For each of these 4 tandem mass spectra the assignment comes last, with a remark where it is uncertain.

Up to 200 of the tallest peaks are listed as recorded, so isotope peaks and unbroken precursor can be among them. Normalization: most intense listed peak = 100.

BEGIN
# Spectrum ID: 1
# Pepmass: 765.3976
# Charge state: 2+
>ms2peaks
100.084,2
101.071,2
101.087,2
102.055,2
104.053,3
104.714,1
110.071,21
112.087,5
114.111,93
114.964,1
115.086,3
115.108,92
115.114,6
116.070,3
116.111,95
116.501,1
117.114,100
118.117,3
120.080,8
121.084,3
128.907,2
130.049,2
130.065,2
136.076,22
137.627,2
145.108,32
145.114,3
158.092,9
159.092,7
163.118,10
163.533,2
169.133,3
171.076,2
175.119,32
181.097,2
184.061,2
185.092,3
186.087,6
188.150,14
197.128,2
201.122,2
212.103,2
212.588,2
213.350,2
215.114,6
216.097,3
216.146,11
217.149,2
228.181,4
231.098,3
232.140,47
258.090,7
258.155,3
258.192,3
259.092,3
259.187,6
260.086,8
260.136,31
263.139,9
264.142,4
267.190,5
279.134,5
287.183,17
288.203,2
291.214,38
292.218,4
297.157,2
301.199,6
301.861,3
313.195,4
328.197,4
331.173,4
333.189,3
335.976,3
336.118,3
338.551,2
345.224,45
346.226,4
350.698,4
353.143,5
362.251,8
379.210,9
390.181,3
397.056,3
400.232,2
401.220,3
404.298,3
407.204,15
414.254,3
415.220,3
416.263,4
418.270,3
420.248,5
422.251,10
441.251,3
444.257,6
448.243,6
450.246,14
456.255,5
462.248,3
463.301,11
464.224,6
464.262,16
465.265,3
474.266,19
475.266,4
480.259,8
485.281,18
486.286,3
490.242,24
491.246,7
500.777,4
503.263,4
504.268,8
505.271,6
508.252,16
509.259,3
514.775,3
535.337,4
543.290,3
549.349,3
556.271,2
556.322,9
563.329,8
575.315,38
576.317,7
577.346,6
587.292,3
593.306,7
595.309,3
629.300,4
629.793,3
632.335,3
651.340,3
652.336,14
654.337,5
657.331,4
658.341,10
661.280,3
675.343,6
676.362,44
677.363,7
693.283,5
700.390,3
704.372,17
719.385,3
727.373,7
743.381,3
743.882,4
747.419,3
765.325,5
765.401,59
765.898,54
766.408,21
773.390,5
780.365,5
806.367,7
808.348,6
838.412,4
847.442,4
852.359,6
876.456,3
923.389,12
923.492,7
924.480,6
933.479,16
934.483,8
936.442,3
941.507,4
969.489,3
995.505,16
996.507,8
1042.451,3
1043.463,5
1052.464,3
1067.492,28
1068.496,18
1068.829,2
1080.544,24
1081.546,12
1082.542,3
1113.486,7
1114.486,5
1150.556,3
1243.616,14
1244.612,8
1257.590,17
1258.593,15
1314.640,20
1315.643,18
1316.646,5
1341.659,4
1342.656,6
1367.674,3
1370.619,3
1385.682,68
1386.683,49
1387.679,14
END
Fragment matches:
mz,ion
114.111,tag reporter
115.108,tag reporter
115.114,tag reporter
116.111,tag reporter
117.114,tag reporter
118.117,tag reporter isotope
120.080,imm. F
136.076,imm. Y
145.108,whole tag
188.150,a1
216.146,b1
217.149,b1 isotope
259.187,a2
287.183,b2
291.214,y1
292.218,y1 isotope
345.224,y2-NH3
346.226,y2-NH3 isotope
362.251,y2
422.251,a3
450.246,b3
463.301,y3
654.337,b5
876.456,y6
933.479,y7
934.483,y7 isotope
1067.492,b8
1068.496,b8 isotope
1080.544,y8
1081.546,y8 isotope
1082.542,y8 2nd isotope
1243.616,y9
1244.612,y9 isotope
1314.640,y10
1315.643,y10 isotope
1316.646,y10 2nd isotope
Candidate: [iTRAQ4plex]-AAYFGIYDTAK[iTRAQ4plex] with a sodium ion in place of a proton (+21.982 Da) (unlocalised) - highly likely

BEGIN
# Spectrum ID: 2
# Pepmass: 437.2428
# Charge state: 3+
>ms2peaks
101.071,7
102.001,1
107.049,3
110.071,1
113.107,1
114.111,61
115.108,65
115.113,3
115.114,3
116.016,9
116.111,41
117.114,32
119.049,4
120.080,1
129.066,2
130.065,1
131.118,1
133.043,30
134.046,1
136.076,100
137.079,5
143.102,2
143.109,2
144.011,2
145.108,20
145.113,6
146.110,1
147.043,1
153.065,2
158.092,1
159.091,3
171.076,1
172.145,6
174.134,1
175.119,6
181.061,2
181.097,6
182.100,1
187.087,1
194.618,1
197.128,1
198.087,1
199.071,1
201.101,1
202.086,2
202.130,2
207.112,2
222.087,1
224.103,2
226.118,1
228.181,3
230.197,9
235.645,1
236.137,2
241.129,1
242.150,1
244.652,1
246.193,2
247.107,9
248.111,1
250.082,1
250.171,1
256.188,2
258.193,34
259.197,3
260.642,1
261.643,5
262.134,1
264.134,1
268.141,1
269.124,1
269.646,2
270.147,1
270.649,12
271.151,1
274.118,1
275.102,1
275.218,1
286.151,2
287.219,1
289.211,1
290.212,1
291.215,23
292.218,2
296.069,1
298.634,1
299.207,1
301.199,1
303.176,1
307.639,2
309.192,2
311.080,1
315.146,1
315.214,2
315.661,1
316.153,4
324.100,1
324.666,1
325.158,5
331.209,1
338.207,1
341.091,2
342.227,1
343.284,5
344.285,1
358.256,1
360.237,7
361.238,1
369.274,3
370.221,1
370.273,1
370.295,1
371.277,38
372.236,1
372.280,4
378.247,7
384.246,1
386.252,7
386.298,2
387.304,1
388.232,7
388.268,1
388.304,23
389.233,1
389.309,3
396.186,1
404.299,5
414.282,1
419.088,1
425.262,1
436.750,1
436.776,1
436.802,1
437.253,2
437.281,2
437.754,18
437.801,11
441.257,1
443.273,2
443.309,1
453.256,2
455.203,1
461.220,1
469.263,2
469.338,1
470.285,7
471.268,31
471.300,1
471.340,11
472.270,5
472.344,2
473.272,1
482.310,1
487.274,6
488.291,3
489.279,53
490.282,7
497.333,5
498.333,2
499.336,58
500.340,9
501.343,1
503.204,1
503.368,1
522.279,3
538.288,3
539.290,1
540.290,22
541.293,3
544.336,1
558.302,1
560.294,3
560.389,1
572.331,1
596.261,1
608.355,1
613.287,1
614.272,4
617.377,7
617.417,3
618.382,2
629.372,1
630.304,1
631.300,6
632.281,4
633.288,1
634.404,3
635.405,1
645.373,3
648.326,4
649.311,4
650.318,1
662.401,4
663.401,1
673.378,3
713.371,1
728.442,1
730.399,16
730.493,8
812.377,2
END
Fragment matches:
mz,ion
101.071,imm. Q
114.111,tag reporter
115.108,tag reporter
115.113,tag reporter
115.114,tag reporter
116.111,tag reporter
117.114,tag reporter
133.043,imm. C(cam)
134.046,imm. C(cam) isotope
136.076,imm. Y
137.079,imm. Y isotope
145.108,whole tag
146.110,whole tag isotope
198.087,int QS[Dehydrated]
230.197,a1
235.645,y3-H2O++
236.137,y3-NH3++
242.150,int IQ
244.652,y3++
258.193,b1
259.197,b1 isotope
291.215,y1
292.218,y1 isotope
315.661,y4-H2O++
316.153,y4-NH3++
324.100,int YC[Carbamidomethyl]
324.666,y4++
342.227,y2-H2O
343.284,a2
344.285,a2 isotope
360.237,y2
361.238,y2 isotope
371.277,b2
372.280,b2 isotope
461.220,y6-H2O++
470.285,y3-H2O
471.268,y3-NH3
471.340,a3
472.270,y3-NH3 isotope
472.344,a3 isotope
473.272,y3-NH3 2nd isotope
482.310,b3-NH3
488.291,y3
499.336,b3
500.340,b3 isotope
501.343,b3 2nd isotope
631.300,y4-NH3
634.404,a4
635.405,a4 isotope
645.373,b4-NH3
648.326,y4
662.401,b4
663.401,b4 isotope
Candidate: [iTRAQ4plex]-LIQYC[Carbamidomethyl]QS[Dehydrated]K[iTRAQ4plex] - more likely than not

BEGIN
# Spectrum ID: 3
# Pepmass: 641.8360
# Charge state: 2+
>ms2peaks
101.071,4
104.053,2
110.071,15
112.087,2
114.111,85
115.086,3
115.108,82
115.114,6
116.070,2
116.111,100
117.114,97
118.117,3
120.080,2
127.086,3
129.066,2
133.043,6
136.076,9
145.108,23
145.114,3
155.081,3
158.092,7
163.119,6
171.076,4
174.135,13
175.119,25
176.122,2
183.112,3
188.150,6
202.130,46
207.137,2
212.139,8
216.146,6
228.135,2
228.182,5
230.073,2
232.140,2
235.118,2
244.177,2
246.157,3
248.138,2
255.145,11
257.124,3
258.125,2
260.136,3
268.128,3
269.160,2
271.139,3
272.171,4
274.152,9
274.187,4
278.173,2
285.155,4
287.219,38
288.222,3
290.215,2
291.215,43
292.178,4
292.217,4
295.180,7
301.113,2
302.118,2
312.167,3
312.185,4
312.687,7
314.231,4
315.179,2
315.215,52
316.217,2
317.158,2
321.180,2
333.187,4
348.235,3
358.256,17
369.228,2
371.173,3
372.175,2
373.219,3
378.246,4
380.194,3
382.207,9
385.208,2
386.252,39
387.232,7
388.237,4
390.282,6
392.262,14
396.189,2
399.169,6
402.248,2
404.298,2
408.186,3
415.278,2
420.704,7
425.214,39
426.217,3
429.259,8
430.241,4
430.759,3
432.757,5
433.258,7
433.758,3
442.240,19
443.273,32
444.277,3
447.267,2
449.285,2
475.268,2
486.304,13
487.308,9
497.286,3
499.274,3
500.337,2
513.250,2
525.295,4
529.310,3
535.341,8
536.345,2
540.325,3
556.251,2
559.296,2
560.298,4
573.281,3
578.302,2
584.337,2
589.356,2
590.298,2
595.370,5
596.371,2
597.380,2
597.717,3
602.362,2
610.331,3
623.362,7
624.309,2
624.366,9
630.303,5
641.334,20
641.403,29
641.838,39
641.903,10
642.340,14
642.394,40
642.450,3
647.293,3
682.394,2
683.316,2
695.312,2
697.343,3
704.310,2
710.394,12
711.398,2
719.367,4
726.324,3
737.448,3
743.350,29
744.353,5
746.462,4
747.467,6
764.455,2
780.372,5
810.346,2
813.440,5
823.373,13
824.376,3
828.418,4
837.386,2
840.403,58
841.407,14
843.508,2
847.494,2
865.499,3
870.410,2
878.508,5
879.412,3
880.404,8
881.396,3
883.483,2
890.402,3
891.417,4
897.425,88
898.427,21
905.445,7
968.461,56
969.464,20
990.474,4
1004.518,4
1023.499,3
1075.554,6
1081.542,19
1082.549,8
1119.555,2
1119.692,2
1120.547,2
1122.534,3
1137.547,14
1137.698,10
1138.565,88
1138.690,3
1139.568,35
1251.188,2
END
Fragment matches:
mz,ion
101.071,int AG-CO
104.053,imm. M
112.087,imm. R-NH3
114.111,tag reporter
115.108,tag reporter
115.114,tag reporter
116.111,tag reporter
117.114,tag reporter
118.117,tag reporter isotope
127.086,int GP-CO
129.066,int AG
145.108,whole tag
155.081,int GP
158.092,y1-NH3
171.076,int P[Oxidation]G
174.135,a1
175.119,y1
176.122,y1 isotope
202.130,b1
255.145,y2-NH3
268.128,int GPP[Oxidation]
272.171,y2
287.219,a2
288.222,a2 isotope
302.118,int P[Oxidation]GM
312.167,y3-NH3
315.215,b2
316.217,b2 isotope
358.256,a3
386.252,b3
399.169,int PP[Oxidation]GM
415.278,a4
420.704,y8++
425.214,y4-NH3
426.217,y4-NH3 isotope
442.240,y4
443.273,b4
444.277,b4 isotope
540.325,b5
556.251,y5-NH3
573.281,y5
630.303,y6
641.838,p++
642.340,p++ isotope
710.394,b7
711.398,b7 isotope
726.324,y7-NH3
743.350,y7
744.353,y7 isotope
823.373,y8-NH3
824.376,y8-NH3 isotope
840.403,y8
841.407,y8 isotope
880.404,y9-NH3
897.425,y9
898.427,y9 isotope
968.461,y10
969.464,y10 isotope
1081.542,y11
1082.549,y11 isotope
Candidate: [iTRAQ4plex]-GLAGPP[Oxidation]GMP[Oxidation]GPR - more likely than not

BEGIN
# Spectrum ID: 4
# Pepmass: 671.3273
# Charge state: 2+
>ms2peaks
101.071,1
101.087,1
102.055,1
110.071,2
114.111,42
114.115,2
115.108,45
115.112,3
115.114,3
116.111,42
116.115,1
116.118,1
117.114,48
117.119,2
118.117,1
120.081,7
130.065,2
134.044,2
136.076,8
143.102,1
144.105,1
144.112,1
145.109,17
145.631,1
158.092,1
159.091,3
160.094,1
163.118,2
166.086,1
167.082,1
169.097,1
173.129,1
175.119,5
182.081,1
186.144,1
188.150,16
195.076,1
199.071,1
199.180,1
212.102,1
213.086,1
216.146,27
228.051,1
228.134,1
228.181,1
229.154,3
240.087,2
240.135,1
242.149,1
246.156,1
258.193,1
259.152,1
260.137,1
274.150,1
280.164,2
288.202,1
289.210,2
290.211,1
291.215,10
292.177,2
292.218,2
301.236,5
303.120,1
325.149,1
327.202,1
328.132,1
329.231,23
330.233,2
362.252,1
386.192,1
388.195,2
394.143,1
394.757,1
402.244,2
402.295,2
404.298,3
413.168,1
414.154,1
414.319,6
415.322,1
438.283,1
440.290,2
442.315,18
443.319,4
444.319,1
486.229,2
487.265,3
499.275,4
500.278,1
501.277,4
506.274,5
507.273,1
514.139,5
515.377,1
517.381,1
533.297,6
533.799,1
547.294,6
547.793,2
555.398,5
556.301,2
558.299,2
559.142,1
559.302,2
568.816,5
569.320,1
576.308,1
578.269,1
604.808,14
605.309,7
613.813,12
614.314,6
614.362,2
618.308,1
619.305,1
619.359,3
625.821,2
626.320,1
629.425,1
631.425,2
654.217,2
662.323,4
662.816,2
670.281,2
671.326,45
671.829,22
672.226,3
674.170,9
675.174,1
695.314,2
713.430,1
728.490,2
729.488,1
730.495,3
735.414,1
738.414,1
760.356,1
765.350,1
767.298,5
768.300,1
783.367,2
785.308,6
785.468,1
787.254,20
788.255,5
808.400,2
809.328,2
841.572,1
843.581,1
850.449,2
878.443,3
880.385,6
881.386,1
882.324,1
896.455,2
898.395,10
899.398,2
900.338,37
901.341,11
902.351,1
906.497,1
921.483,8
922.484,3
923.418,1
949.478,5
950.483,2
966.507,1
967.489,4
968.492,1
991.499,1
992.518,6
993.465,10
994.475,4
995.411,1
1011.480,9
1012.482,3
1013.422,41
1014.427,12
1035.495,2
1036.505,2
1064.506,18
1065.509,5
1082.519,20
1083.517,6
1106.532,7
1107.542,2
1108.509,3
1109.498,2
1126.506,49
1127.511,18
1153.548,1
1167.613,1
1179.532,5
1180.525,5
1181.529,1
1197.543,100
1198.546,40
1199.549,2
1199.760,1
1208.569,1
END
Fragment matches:
mz,ion
114.111,tag reporter
114.115,tag reporter
115.108,tag reporter
115.112,tag reporter
115.114,tag reporter
116.111,tag reporter
116.115,tag reporter
116.118,tag reporter
117.114,tag reporter
117.119,tag reporter
118.117,tag reporter isotope
134.044,y1
145.109,whole tag
188.150,a1
216.146,b1
301.236,a2
329.231,b2
330.233,b2 isotope
414.319,a3
415.322,a3 isotope
442.315,b3
443.319,b3 isotope
444.319,b3 2nd isotope
514.139,y5
555.398,b4
662.323,p-H2O++
662.816,p-NH3++
671.326,p++
671.829,p++ isotope
674.170,y6
675.174,y6 isotope
787.254,y7
788.255,y7 isotope
882.324,y8-H2O
900.338,y8
901.341,y8 isotope
902.351,y8 2nd isotope
995.411,y9-H2O
1013.422,y9
1014.427,y9 isotope
1126.506,y10
1127.511,y10 isotope
Candidate: [iTRAQ4plex]-ALLLLC[Carbamidomethyl]GGEDD plus a sodium ion in place of a proton (+21.982 Da), site not determined - highly likely

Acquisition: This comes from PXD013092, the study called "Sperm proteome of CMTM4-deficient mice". Species of origin: Mus musculus. Recorded for this sample: material: sperm; itraq mix: Cmtm4 knockout and wild type. Protease for the digest: trypsin. Which instrument? Q Exactive.